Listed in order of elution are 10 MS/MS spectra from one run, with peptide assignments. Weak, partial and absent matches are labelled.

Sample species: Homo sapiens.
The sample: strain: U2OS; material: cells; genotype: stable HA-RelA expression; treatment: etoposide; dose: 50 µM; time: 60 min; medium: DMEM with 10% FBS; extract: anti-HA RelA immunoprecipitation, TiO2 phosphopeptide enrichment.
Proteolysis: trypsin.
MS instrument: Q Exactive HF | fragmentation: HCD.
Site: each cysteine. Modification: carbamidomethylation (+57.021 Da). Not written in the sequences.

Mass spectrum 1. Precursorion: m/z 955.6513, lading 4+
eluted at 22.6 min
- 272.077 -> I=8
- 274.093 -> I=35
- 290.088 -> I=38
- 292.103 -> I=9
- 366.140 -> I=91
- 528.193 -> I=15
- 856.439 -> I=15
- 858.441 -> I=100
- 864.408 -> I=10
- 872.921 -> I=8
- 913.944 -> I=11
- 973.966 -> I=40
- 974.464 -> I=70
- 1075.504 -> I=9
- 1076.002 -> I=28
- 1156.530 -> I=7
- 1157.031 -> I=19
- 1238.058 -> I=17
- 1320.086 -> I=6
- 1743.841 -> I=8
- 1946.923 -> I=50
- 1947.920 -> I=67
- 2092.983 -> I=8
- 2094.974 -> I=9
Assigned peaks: nothing assigned
Suggested sequence: unidentified

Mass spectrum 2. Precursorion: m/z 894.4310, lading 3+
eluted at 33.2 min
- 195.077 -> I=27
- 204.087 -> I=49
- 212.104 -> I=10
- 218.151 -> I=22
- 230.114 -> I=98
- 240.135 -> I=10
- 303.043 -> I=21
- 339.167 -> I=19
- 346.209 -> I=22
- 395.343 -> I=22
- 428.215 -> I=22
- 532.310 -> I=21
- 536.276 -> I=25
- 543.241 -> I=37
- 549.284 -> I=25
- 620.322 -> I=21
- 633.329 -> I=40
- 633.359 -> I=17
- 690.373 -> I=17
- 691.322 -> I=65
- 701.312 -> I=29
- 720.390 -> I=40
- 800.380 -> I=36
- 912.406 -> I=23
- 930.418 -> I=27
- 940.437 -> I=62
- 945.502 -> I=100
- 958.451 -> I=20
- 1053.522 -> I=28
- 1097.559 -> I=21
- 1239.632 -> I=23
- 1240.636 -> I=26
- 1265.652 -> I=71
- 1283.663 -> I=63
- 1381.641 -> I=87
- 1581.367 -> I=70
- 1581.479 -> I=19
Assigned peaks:
218.151  y2
346.209  y3
532.310  y5
633.359  y6
720.390  y7
945.502  y9
1381.641  y13
691.322  y13^2+
230.114  b2
930.418  b10
1283.663  y13-H3PO4
212.104  b2-H2O
912.406  b10-H2O
428.215  int. PSSGV
543.241  int. PSSGVD
Suggested sequence: TQPSSGVDSAVGTLPATS[+79.9663]PQSTSVQAK 0.80; TQPSSGVDSAVGTLPAT[+79.9663]SPQSTSVQAK 0.10
The fragments leave the site open.
From protein: Treacle protein (TCOF1, Q13428)

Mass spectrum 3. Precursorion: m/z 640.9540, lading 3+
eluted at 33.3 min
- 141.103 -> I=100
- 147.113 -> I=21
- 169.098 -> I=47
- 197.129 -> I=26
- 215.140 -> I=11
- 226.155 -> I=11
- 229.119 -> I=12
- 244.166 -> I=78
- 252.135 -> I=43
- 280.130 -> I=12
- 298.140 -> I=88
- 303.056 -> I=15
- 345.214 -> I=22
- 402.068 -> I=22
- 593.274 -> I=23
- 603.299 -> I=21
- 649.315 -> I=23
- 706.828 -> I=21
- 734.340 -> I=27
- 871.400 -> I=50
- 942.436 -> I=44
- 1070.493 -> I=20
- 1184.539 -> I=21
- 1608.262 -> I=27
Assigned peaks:
147.113  y1
244.166  y2
345.214  y3
603.299  y5
734.340  y6
871.400  y7
942.436  y8
1070.493  y9
1184.539  y10
649.315  y11^2+
706.828  y12^2+
226.155  y2-H2O
229.119  y4-NH3^2+
169.098  b2-H3PO4
298.140  b3-H3PO4
Suggested sequence: S[+79.9663]VELDLNQAHMEETPK 0.99
Elemental formula: C77H126N21O32PS
From protein: Maternal embryonic leucine zipper kinase (MELK, Q14680)

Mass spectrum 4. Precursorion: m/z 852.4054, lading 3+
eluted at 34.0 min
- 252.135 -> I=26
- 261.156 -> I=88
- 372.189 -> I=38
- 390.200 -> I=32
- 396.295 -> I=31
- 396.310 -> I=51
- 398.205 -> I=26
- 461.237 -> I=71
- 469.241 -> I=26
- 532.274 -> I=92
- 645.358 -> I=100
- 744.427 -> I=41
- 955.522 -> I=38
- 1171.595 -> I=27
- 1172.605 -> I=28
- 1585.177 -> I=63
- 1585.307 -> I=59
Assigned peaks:
261.156  y2
390.200  y3
461.237  y4
532.274  y5
645.358  y6
744.427  y7
372.189  y3-H2O
955.522  y9-H3PO4
1171.595  y11-H3PO4
398.205  int. PATQ
469.241  int. PATQA
1172.605  y11-H3PO4 iso1
Suggested sequence: EAPATQASSTTQLTDT[+79.9663]QVLAAENK 0.70; EAPATQASSTTQLT[+79.9663]DTQVLAAENK 0.15; something unlisted 0.15
The fragments leave the site open.
From protein: Melanoma-associated antigen D2 (MAGED2, Q9UNF1)

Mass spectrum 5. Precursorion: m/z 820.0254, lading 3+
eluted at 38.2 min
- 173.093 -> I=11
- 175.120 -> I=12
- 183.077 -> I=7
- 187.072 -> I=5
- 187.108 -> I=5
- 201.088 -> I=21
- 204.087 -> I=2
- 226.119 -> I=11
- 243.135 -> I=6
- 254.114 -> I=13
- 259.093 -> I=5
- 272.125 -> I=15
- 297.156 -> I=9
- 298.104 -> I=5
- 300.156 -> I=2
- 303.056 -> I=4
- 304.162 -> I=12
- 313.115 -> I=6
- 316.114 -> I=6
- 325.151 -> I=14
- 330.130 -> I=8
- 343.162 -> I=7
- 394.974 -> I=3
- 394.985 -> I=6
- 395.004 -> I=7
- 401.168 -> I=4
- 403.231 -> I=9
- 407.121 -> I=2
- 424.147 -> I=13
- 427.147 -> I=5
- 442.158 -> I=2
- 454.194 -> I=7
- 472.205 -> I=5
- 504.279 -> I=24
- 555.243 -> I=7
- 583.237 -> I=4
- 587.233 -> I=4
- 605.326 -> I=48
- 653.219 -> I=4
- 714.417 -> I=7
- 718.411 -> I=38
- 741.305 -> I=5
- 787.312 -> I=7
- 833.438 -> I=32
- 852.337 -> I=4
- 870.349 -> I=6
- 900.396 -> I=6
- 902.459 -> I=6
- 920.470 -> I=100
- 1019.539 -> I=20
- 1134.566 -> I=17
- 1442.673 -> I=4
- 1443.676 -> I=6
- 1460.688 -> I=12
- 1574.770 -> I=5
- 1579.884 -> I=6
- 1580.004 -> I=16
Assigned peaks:
175.120  y1
304.162  y2
403.231  y3
504.279  y4
605.326  y5
718.411  y6
833.438  y7
920.470  y8
1019.539  y9
1134.566  y10
201.088  b2
272.125  b3
343.162  b4
472.205  b5
787.312  b8
900.396  b9
902.459  y8-H2O
1460.688  y13-H3PO4
183.077  b2-H2O
254.114  b3-H2O
325.151  b4-H2O
454.194  b5-H2O
583.237  b6-H2O
173.093  a2
187.072  int. EG
187.108  int. VS
243.135  int. EL
259.093  int. EE
298.104  int. EEG-H2O
300.156  int. GEL
316.114  int. EEG
330.130  int. AEE
401.168  int. AAEE
Suggested sequence: EAAAEEGELES[+79.9663]QDVSDLTTVER 0.99
Elemental formula: C96H157N26O47P
From protein: Transcription initiation factor TFIID subunit 11 (TAF11, Q15544)

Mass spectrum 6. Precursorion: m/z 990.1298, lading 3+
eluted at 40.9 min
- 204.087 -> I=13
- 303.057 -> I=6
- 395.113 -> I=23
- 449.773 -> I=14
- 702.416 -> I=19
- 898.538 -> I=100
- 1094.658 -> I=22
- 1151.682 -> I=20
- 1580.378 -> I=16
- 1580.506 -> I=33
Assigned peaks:
702.416  y7
898.538  y9
449.773  y9^2+
1094.658  y11
1151.682  y12
Suggested sequence: TLENS[+79.9663]PISSCDTSDTEGPVPVNSAAVLK 0.30; TLENSPISSCDTS[+79.9663]DTEGPVPVNSAAVLK 0.05; TLENSPIS[+79.9663]SCDTSDTEGPVPVNSAAVLK 0.05; TLENSPISS[+79.9663]CDTSDTEGPVPVNSAAVLK 0.05; something unlisted 0.55
The fragments leave the site open.

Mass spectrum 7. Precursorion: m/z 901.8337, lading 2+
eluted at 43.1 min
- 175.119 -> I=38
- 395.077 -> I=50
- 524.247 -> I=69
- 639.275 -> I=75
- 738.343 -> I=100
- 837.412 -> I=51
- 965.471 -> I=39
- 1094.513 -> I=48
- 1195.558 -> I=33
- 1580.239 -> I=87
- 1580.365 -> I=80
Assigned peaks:
175.119  y1
524.247  y4
639.275  y5
738.343  y6
837.412  y7
965.471  y8
1094.513  y9
1195.558  y10
Suggested sequence: SS[+79.9663]GS[+79.9663]ETEQVVDFSDR 0.40; S[+79.9663]SGS[+79.9663]ETEQVVDFSDR 0.30; S[+79.9663]S[+79.9663]GSETEQVVDFSDR 0.25
The fragments leave the site open.
From protein: Histone acetyltransferase KAT7 (KAT7, O95251)

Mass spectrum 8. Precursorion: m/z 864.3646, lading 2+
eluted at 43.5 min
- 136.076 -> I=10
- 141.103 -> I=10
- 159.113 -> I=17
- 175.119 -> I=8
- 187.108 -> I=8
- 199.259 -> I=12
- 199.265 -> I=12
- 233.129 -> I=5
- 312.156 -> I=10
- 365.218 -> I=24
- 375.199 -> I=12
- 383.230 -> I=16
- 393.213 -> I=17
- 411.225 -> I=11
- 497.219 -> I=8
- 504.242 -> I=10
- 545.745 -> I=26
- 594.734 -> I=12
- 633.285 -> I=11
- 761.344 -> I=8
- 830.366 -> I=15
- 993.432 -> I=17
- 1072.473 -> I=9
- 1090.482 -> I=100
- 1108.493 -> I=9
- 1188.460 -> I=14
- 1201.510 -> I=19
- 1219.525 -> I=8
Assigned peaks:
175.119  y1
375.199  y3
504.242  y4
633.285  y5
761.344  y6
1188.460  y9
594.734  y9^2+
312.156  b3
411.225  b4
830.366  y7-H3PO4
993.432  y8-H3PO4
497.219  y8-H3PO4^2+
1090.482  y9-H3PO4
545.745  y9-H3PO4^2+
1219.525  y10-H3PO4
393.213  b4-H2O
383.230  a4
159.113  int. SV-CO
187.108  int. SV
136.076  Y immonium
Suggested sequence: [-17.0265]-QLSVEPYS[+79.9663]QEEAER 0.99
Elemental formula: C70H107N18O31P
From protein: Zinc finger protein 593 (ZNF593, O00488)

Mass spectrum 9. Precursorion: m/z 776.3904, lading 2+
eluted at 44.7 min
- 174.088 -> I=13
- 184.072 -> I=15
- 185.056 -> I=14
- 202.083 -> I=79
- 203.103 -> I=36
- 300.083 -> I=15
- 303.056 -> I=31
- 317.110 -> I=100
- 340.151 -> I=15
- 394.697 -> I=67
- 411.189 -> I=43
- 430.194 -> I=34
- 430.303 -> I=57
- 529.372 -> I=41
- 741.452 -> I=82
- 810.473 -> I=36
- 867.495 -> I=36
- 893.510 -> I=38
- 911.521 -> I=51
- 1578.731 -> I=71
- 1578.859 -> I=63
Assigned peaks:
430.303  y4
529.372  y5
741.452  y7
202.083  b2
317.110  b3
430.194  b4
810.473  y8-H3PO4
911.521  y9-H3PO4
184.072  b2-H2O
185.056  b2-NH3
300.083  b3-NH3
174.088  a2
Suggested sequence: NSDLLTS[+79.9663]PDVGLLK 0.98
Elemental formula: C64H111N16O26P
From protein: Transcription factor Jun (JUN, P05412)

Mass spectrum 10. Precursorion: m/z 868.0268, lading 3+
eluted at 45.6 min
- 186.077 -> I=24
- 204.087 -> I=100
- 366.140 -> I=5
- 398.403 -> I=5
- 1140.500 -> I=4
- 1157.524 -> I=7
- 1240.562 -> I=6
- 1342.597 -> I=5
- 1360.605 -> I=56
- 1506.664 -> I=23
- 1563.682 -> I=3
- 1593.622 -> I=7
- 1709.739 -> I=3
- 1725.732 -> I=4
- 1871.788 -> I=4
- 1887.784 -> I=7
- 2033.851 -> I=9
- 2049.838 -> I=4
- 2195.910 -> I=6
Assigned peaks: nothing assigned
Suggested sequence: not identified